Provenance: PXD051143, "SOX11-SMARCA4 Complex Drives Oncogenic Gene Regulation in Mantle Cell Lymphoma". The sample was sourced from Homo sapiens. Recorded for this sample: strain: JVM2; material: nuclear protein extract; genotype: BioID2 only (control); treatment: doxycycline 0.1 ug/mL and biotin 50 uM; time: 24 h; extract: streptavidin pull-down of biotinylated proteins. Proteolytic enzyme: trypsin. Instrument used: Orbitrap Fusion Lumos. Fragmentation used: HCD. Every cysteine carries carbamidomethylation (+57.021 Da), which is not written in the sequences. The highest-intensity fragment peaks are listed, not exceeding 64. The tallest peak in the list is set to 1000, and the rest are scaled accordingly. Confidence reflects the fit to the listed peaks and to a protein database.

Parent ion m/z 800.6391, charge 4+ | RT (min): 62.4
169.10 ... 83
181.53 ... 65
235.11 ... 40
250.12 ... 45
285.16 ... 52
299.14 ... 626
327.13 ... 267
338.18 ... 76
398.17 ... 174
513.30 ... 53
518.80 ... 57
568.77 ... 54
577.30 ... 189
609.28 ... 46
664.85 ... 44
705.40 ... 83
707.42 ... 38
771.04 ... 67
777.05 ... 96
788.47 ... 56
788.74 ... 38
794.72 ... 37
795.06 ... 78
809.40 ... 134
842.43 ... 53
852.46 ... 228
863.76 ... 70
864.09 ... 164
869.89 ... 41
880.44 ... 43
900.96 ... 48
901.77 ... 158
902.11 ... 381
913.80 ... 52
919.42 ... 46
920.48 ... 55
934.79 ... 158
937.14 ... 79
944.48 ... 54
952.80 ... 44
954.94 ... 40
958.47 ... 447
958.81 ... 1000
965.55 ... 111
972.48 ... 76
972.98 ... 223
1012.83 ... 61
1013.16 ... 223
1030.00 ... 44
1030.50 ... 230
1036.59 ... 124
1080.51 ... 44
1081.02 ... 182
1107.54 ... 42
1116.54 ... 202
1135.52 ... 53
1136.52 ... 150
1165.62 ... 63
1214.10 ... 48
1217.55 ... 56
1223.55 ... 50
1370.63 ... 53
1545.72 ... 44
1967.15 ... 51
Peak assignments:
235.11 int. YA
285.16 int. AVN
299.14 a2+
327.13 b2+
398.17 b3+
513.30 y5-CH4SO+
518.80 y9++
577.30 y5+
664.85 y11++
705.40 y6+
777.05 y20+++
788.47 y7-CH4SO+
809.40 y21+++
852.46 y7+
863.76 y22+++
864.09 y22+++ 13C
901.77 y23+++
902.11 y23+++ 13C
934.79 y24+++
958.47 y25+++
958.81 y25+++ 13C
965.55 y8+
1012.83 y26+++
1036.59 y9+
1165.62 y10+
Top candidate: YYAVNYPLRDGIDDESYEAIFKPVM[+15.9949]SK
Probability: 99%
Lower-ranked matches: none found
Molecular formula: C146H215N33O46S
Calculated monoisotopic mass: 3198.5220 Da
Precursor error: +1.7 ppm
Explained intensity: 62%
From protein: Histone deacetylase 1 (HDAC1, Q13547)
Protein positions: 221-247
Organism: Homo sapiens
Observed mass: 3198.527 Da